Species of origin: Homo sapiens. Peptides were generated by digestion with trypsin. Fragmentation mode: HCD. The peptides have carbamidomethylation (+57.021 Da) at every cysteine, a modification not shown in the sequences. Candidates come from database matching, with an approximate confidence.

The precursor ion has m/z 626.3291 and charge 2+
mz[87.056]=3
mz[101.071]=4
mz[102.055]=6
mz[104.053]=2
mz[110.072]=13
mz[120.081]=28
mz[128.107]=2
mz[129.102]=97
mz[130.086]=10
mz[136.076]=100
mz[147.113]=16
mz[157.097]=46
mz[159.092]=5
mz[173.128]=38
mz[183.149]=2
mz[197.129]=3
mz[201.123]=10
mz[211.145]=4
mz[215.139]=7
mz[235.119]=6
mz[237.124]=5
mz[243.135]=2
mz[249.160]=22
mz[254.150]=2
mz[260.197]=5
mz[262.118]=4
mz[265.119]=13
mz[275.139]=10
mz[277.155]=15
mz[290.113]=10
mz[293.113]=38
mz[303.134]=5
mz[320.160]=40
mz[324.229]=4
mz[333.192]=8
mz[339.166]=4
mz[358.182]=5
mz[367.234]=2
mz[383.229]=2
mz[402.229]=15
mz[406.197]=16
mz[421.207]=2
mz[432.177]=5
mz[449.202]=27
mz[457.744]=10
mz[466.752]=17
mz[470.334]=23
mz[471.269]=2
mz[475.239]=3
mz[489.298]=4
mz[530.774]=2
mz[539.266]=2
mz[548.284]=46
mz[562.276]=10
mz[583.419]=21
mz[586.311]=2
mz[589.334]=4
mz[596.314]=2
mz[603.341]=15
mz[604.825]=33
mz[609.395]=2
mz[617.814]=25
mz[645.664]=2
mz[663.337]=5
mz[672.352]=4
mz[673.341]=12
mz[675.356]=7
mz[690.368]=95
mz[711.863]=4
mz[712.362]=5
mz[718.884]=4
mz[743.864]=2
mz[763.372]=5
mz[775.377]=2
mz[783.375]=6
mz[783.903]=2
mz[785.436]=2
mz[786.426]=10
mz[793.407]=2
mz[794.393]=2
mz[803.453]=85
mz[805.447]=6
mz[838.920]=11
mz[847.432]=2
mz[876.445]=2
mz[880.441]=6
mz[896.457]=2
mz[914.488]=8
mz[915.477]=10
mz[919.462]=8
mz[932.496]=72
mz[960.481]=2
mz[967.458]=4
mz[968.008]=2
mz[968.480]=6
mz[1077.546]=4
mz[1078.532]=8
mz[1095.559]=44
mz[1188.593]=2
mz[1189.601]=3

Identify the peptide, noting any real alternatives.
[Carbamyl]-IYEISNRWK (99%)

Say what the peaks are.
- 87.056: Imm-N
- 102.055: Imm-E
- 129.102: a1+
- 130.086: y1-NH3+
- 136.076: Imm-Y
- 147.113: y1+
- 157.097: b1+
- 159.092: Imm-W
- 173.128: internal-IS-CO
- 201.123: internal-IS
- 215.139: internal-EI-CO
- 243.135: internal-EI
- 265.119: internal-YE-CO
- 293.113: internal-YE
- 320.160: b2+
- 333.192: y2+
- 358.182: internal-SNR
- 402.229: y6++
- 406.197: internal-YEI
- 421.207: a3+
- 449.202: b3+
- 457.744: y7-H2O++
- 466.752: y7++
- 471.269: internal-ISNR
- 489.298: y3+
- 548.284: y8++
- 586.311: y4-NH3+
- 603.341: y4+
- 617.814: precursor-NH3++
- 672.352: y5-H2O+
- 673.341: y5-NH3+
- 690.368: y5+
- 785.436: y6-H2O+
- 786.426: y6-NH3+
- 803.453: y6+
- 914.488: y7-H2O+
- 915.477: y7-NH3+
- 919.462: b7+
- 932.496: y7+
- 1077.546: y8-H2O+
- 1078.532: y8-NH3+
- 1095.559: y8+

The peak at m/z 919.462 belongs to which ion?
The peak at m/z 919.462 is b7+: the first 7 residues (IYEISNR), charge 1+.